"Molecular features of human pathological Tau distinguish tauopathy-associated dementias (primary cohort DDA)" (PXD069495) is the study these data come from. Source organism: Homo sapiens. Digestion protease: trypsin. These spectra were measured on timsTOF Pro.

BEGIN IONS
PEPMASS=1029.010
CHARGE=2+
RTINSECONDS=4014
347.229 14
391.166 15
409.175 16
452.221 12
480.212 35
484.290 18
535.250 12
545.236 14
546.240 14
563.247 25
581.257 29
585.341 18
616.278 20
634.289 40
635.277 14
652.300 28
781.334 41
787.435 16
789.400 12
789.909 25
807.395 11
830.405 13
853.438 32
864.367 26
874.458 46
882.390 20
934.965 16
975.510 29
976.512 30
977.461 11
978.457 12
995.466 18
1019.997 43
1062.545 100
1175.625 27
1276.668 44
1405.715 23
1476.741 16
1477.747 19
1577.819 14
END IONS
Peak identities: 347.229 y3 +VTK; 484.290 y4 +H; 585.341 y5 +T; 787.435 y7 +TT; 874.458 y8 +S; 975.510 y9 +T; 1062.545 y10 +S; 1175.625 y11 +L; 1276.668 y12 +T; 1405.715 y13 +E; 1476.741 y14 +A; 1577.819 y15 +T; 789.400 y15++; 853.438 y17++ +GA; 934.965 y18++ +Y; 409.175 b4; 480.212 b5 +A; 581.257 b6 +T; 652.300 b7 +A; 781.334 b8 +E; 882.390 b9 +T; 995.466 b10 +L; 391.166 b4-H2O; 563.247 b6-H2O; 634.289 b7-H2O; 864.367 b9-H2O; 977.461 b10-H2O; 1019.997 p-H2O++; 976.512 y9 isotope; 978.457 b10-H2O isotope; 1477.747 y14 isotope
Plausible peptides:
1) STYGATAETLSTSTTTHVTK (confidence 0.99)
Modified residues: none
Formula: C86H141N23O35
Monoisotopic mass: 2055.9960 Da
Share of listed intensity explained: 86%
Cleavages seen: 15 of 19
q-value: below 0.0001
Species: Homo sapiens
Neutral mass: 2056.005 Da
Stretches of unproven order: S1-T2, V18-K20